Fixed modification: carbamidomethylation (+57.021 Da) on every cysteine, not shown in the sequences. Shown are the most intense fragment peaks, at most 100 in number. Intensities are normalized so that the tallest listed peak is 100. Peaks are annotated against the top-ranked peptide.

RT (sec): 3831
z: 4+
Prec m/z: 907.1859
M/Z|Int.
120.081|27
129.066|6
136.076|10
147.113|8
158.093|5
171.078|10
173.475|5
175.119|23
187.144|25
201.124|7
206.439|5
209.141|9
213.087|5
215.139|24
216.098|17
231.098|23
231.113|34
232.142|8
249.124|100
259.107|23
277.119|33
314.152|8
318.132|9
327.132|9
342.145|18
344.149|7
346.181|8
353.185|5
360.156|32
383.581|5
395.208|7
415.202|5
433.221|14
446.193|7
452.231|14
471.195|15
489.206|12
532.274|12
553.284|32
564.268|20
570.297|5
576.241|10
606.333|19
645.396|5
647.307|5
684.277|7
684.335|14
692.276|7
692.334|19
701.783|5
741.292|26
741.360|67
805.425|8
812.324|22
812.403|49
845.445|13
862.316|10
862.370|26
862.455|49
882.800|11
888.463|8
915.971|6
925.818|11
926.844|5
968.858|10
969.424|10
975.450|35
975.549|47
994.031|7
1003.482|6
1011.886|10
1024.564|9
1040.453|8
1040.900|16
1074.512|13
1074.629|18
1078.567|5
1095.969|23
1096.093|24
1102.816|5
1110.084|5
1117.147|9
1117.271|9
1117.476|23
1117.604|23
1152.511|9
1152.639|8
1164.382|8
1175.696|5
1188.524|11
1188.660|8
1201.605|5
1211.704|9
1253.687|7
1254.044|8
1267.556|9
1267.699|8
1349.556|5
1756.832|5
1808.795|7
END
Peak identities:
175.119  y1 +R
232.142  y2 +G
395.208  y3 +Y
452.231  y4 +G
277.119  b2 +EF
158.093  y1-NH3
647.307  y13-H2O++
259.107  b2-H2O
360.156  b3-H2O
489.206  b4-H2O
576.241  b5-H2O
249.124  a2
216.098  GAS internal
318.132  TES internal
446.193  TESQ internal
120.081  imm(F)
136.076  imm(Y)
Possible sequences:
  EFTESQLQEGKHVIGLQMGSNRGASQAGMTGYGR at M+1: 0.10
  EFTESQLQ(deam)EGKHVIGLQMGSNRGASQAGMTGYGR: 0.10
  EFTESQ(deam)LQEGKHVIGLQMGSNRGASQAGMTGYGR: 0.10
  EFTESQLQEGKHVIGLQMGSN(deam)RGASQAGMTGYGR: 0.10

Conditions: Taxon: Homo sapiens. Recorded for this sample: clinical group: histologically normal; time: adult; material: gallbladder; extract: SDS-PAGE gel protein fractionation; method: gel fractionation, LTQ Orbitrap Elite; fraction: 01. Proteolysis was carried out with trypsin. Ions fragmented via HCD.